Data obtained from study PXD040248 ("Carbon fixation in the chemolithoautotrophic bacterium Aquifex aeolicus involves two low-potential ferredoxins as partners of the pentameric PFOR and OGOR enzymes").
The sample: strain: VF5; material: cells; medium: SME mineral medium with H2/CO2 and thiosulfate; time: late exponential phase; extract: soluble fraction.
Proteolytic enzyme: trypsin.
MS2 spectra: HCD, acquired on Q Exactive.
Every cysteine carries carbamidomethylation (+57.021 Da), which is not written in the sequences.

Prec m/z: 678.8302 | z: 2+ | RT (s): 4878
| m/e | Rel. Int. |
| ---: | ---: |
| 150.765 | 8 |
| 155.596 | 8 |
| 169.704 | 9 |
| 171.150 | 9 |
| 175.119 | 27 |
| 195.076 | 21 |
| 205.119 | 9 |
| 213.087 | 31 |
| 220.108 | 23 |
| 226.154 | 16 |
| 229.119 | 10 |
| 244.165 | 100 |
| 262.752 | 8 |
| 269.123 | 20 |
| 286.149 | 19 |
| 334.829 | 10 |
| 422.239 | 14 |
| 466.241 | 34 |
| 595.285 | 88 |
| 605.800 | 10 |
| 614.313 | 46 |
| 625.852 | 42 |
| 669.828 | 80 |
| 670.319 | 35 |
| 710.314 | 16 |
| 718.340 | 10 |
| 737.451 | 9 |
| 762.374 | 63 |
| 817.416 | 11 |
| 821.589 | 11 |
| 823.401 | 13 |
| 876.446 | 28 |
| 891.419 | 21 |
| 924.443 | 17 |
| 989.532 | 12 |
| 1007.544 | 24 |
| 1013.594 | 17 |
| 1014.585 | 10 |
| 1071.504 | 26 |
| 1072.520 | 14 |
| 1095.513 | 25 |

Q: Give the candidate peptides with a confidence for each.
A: ERFTLDEGFSR
Estimated confidence: 99%

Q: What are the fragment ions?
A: y1 = 175.119, int(LD) = 229.119, b2-17 = 269.123, b2 = 286.149, y4 = 466.241, y5 = 595.285, y10-17(2+) = 605.800, y10(2+) = 614.313, p-18(2+) = 669.828, p-17(2+) = 670.319, y6 = 710.314, b6 = 762.374, y7 = 823.401, b7 = 891.419, y8 = 924.443, y9 = 1071.504, b9 = 1095.513

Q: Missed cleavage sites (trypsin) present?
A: Yes, 1; the enzyme did not cut after R2.

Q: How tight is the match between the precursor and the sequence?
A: The calculated m/z comes out at 678.8308, for an error of -0.8 ppm.

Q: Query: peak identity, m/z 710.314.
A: Ion: y6. m/z: 710.314. Corresponds to the last 6 residues (DEGFSR), charge 1+.